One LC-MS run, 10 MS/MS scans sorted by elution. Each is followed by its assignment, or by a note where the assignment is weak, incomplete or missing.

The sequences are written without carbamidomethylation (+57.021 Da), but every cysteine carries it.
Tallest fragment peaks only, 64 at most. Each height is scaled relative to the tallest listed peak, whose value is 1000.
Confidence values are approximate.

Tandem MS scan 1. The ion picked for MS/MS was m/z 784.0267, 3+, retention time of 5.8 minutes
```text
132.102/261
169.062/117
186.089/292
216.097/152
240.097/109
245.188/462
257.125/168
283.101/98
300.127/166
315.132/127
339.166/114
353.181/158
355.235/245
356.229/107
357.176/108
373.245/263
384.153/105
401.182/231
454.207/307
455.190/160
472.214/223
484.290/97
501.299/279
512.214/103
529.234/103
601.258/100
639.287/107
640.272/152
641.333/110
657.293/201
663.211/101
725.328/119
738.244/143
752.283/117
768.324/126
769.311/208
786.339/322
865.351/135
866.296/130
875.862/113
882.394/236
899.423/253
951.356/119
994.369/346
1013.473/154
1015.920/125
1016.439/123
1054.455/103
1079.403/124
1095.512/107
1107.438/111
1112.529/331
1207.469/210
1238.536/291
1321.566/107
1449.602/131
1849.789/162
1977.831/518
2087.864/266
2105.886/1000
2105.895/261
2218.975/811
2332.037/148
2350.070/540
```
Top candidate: not identified
Neutral mass: 2349.058 Da

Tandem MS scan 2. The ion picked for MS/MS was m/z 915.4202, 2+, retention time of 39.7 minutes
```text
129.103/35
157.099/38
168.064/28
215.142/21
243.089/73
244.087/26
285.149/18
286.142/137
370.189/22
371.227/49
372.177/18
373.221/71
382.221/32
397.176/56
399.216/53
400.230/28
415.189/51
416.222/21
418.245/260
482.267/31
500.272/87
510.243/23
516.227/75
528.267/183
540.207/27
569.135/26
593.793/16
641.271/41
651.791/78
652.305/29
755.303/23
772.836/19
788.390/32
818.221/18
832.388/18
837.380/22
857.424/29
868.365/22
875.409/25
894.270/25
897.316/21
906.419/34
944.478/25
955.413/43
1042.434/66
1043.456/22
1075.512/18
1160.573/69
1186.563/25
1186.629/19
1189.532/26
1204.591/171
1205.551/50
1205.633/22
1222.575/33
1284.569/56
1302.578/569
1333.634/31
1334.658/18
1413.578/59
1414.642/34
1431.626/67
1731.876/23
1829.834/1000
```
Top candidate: GVEIEPYSSLNTS(ph)PTR
ID confidence: high, 85%
Competing matches: GVEIEPYSSLNT(ph)SPTR [very low, 10%]
Matched intensity: 67%
Neutral mass: 1828.826 Da
Peaks accounted for under the best match: y3+ (373.221), y4+ (540.207), y5+ (641.271), y6+ (755.303), y8+ (955.413), y11+ (1302.578), y11++ (651.791), y12+ (1431.626), y14++ (837.380), b2+ (157.099), b3+ (286.142), b4+ (399.216), b5+ (528.267), b7+ (788.390), b8+ (875.409), b10+ (1075.512), y9-H3PO4+ (944.478), y11-H3PO4+ (1204.591), y11-H2O+ (1284.569), y12-H3PO4+ (1333.634), y12-H2O+ (1413.578), a2+ (129.103), a5+ (500.272), parent-H2O++ (906.419), parent+ (1829.834), int(EIE) (372.177)

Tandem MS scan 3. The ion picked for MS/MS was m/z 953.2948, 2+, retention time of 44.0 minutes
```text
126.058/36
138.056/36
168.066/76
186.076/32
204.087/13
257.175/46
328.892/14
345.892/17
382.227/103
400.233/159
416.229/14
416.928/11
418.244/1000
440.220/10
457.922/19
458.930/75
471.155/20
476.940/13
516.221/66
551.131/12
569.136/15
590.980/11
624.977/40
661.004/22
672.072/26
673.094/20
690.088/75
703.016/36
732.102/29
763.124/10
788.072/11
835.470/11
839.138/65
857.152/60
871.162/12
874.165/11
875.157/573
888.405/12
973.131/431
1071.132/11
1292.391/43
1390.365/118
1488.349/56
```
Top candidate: unknown
Neutral mass: 1904.575 Da

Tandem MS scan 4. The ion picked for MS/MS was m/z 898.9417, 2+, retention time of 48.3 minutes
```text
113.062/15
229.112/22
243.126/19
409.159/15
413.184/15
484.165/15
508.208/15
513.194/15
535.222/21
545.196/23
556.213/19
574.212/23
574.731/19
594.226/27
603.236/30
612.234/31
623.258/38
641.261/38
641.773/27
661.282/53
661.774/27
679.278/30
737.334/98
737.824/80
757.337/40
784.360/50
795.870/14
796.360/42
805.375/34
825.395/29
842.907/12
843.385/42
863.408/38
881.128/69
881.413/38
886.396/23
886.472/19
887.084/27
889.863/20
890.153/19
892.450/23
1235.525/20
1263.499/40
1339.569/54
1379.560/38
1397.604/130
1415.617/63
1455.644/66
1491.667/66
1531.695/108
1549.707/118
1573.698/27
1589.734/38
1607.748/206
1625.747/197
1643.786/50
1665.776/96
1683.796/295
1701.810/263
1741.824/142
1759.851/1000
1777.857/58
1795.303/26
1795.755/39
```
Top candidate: no peptide assigned
Neutral mass: 1795.869 Da

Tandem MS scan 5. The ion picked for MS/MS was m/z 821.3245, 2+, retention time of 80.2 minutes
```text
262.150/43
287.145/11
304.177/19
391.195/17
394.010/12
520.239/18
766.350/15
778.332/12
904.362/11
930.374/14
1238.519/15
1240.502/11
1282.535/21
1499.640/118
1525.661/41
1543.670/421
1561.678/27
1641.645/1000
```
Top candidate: FREYTS(ph)EEEESR
ID confidence: moderate, 65%
Competing matches: FREYT(ph)SEEEESR [very low, 25%]
Neutral mass: 1640.634 Da
Peaks accounted for under the best match: y2+ (262.150), y3+ (391.195), y4+ (520.239), y6+ (778.332), b2+ (304.177), y10-H3PO4+ (1240.502), b6-H3PO4+ (766.350), b10-H3PO4+ (1282.535), parent+ (1641.645)

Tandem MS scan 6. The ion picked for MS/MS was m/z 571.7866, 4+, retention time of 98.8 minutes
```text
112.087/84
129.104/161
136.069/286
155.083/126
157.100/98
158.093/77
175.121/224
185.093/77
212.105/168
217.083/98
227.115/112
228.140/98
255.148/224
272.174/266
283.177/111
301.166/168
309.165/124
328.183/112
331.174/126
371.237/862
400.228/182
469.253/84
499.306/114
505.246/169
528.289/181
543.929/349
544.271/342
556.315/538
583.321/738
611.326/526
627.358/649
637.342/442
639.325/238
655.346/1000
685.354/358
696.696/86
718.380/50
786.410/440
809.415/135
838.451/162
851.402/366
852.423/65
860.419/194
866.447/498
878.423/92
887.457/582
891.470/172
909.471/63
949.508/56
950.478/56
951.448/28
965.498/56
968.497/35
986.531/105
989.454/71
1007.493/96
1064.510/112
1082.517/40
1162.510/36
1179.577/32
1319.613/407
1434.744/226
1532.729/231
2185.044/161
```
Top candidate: VGSRPGTPGGVSSRPQT(ph)PDVPR
ID confidence: moderate, 70%
Competing matches: VGSRPGTPGGVSS(ph)RPQTPDVPR [very low, 15%]; VGSRPGTPGGVS(ph)SRPQTPDVPR [very low, 10%]
Neutral mass: 2283.117 Da
Peaks accounted for under the best match: y1+ (175.121), y2+ (272.174), y3+ (371.237), y5+ (583.321), y8+ (989.454), y11+ (1319.613), y14+ (1532.729), y15+++ (543.929), y20++ (1064.510), y21+ (2185.044), b2+ (157.100), b4+ (400.228), b7+ (655.346), b7++ (328.183), b9+ (809.415), b10+ (866.447), b11+ (965.498), b17++ (851.402), y1-NH3+ (158.093), y2-NH3+ (255.148), y8-H3PO4+ (891.470), y11-H3PO4++ (611.326), y14-H3PO4+ (1434.744), b7-H2O+ (637.342), a2+ (129.104), a7+ (627.358), a10+ (838.451), int(PGG) (212.105), int(SSR) (331.174), int(SRPQ) (469.253), imm R-NH3 (112.087)

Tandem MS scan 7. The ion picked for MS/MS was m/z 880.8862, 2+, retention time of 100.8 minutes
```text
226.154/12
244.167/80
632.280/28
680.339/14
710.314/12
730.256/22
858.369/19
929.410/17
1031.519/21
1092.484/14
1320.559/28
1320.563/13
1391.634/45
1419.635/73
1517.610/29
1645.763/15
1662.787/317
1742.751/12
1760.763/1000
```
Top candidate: YAS(ph)GRDPEAYNNVPK
ID confidence: very high, 99%
Matched intensity: 77%
Neutral mass: 1759.758 Da
Peaks accounted for: y2+ (244.167), y9+ (1031.519), y12++ (680.339), b6+ (730.256), b13+ (1517.610), y2-H2O+ (226.154), b6-H3PO4+ (632.280), b8-H3PO4+ (858.369), b9-H3PO4+ (929.410), b10-H3PO4+ (1092.484), b12-H3PO4+ (1320.559), b13-H3PO4+ (1419.635), b13-H3PO4++ (710.314), parent+ (1760.763)

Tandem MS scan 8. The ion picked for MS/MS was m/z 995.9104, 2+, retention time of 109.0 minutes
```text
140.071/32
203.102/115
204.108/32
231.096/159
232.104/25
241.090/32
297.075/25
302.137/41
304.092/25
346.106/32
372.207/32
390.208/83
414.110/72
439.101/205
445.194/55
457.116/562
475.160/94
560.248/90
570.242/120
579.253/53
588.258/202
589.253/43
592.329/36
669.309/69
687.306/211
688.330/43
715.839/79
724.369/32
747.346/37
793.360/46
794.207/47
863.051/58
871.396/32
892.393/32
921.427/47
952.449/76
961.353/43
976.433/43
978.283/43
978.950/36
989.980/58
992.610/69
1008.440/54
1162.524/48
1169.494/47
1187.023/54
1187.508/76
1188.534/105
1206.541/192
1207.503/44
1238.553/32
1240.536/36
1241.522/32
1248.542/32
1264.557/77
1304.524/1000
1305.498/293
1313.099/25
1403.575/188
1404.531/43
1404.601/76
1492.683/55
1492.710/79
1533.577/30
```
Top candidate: TEDEIVPSM(ox)DTQESS(ph)VK
ID confidence: low, 40%
Competing matches: TEDEIVPSM(ox)DTQES(ph)SVK [low, 40%]; TEDEIVPSM(ox)DT(ph)QESSVK [very low, 5%]
Neutral mass: 1989.806 Da
Peaks accounted for under the best match: y11+ (1304.524), y12+ (1403.575), b2+ (231.096), b4+ (475.160), b5+ (588.258), b6+ (687.306), b8+ (871.396), y11-H3PO4+ (1206.541), b5-H2O+ (570.242), b6-H2O+ (669.309), a2+ (203.102), a5+ (560.248)

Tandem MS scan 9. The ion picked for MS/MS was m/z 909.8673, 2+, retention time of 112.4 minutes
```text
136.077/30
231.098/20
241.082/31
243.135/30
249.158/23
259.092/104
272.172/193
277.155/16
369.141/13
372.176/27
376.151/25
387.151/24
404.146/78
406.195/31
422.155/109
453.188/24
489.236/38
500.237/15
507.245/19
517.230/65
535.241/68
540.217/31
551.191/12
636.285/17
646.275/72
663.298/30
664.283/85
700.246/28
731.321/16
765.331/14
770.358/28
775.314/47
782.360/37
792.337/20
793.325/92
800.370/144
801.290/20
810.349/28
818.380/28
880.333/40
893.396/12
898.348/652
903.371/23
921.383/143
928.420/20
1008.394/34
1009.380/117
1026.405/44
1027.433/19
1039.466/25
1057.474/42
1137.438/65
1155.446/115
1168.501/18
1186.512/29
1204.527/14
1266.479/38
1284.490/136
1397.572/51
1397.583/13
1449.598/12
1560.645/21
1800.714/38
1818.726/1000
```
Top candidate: EEYLEEQPTCST(ph)PR
ID confidence: high, 95%
Matched intensity: 91%
Neutral mass: 1817.720 Da
Peaks accounted for: y2+ (272.172), y3+ (453.188), y4+ (540.217), y5+ (700.246), y6+ (801.290), y7+ (898.348), y8+ (1026.405), y9+ (1155.446), y10+ (1284.490), y11+ (1397.572), y12+ (1560.645), b2+ (259.092), b3+ (422.155), b4+ (535.241), b5+ (664.283), b6+ (793.325), b7+ (921.383), y7-H3PO4+ (800.370), y7-H2O+ (880.333), y8-H3PO4+ (928.420), y8-H2O+ (1008.394), y8-NH3+ (1009.380), y9-H3PO4+ (1057.474), y9-H2O+ (1137.438), y10-H3PO4+ (1186.512), y10-H2O+ (1266.479), b2-H2O+ (241.082), b3-H2O+ (404.146), b4-H2O+ (517.230), b5-H2O+ (646.275), b6-H2O+ (775.314), b7-H2O+ (903.371), b12-H3PO4+ (1449.598), a2+ (231.098), a4+ (507.245), a5+ (636.285), a6+ (765.331), parent+ (1818.726), int(LE) (243.135), int(YL-CO) (249.158), int(YL) (277.155), int(EEQ-H2O) (369.141), int(LEE) (372.176), int(EEQ) (387.151), int(EYL) (406.195), int(LEEQ) (500.237), imm Y (136.077)

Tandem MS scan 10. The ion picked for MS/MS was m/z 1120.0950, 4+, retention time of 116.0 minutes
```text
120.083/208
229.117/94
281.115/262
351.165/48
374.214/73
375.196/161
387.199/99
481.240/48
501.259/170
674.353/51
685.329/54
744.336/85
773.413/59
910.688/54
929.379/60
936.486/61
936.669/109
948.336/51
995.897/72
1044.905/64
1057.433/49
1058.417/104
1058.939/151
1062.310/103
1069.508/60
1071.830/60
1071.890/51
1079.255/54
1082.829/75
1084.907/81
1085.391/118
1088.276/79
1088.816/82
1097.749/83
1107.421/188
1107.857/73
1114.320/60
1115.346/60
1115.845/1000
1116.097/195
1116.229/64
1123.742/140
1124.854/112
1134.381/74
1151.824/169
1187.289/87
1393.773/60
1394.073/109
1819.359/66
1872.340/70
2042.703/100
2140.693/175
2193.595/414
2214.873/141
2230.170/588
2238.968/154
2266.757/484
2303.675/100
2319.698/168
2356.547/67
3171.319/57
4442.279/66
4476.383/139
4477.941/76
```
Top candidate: not identified
Neutral mass: 4476.351 Da

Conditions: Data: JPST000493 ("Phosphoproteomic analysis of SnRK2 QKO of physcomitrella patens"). The study looks for phosphoproteins that act downstream of SnRK2 protein kinases in abscisic acid (ABA) signalling in the moss Physcomitrella patens. Phosphoproteomes of a SnRK2 quadruple knockout mutant were measured by label-free LC-MS/MS, presumably alongside wild type. Recorded for this sample: organism: Physcomitrella patens. The protease used was trypsin. Mass spectrometer used: TripleTOF 5600.